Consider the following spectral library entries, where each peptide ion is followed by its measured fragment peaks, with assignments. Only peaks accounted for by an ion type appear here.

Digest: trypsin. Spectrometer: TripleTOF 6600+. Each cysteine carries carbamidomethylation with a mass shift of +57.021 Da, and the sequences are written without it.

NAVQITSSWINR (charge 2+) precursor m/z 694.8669
```
mz=1203.6455, ab=9, annotation=y10
mz=1186.6230, ab=3, annotation=y10-NH3
mz=1104.5818, ab=100, annotation=y9
mz=1086.5765, ab=6, annotation=y9-H2O
mz=976.5301, ab=60, annotation=y8
mz=863.4390, ab=87, annotation=y7
mz=762.3856, ab=33, annotation=y6
mz=675.3500, ab=12, annotation=y5
mz=602.3263, ab=12, annotation=y10++
mz=593.8133, ab=9, annotation=y10-NH3++
mz=588.3234, ab=15, annotation=y4
mz=526.2985, ab=12, annotation=b5
mz=413.2183, ab=21, annotation=b4
mz=402.2482, ab=6, annotation=y3
mz=285.1599, ab=24, annotation=b3
mz=257.1617, ab=6, annotation=a3
mz=186.0880, ab=6, annotation=b2
```
Confidence: confident

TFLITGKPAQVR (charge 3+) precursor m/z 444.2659
```
mz=1082.6653, ab=100, annotation=y10
mz=969.5952, ab=16, annotation=y9
mz=856.4946, ab=16, annotation=y8
mz=755.4395, ab=7, annotation=y7
mz=615.3757, ab=11, annotation=y11++
mz=570.3264, ab=34, annotation=y5
mz=362.2053, ab=20, annotation=b3
mz=249.1213, ab=26, annotation=b2
mz=221.1264, ab=65, annotation=a2
```
Confidence: confident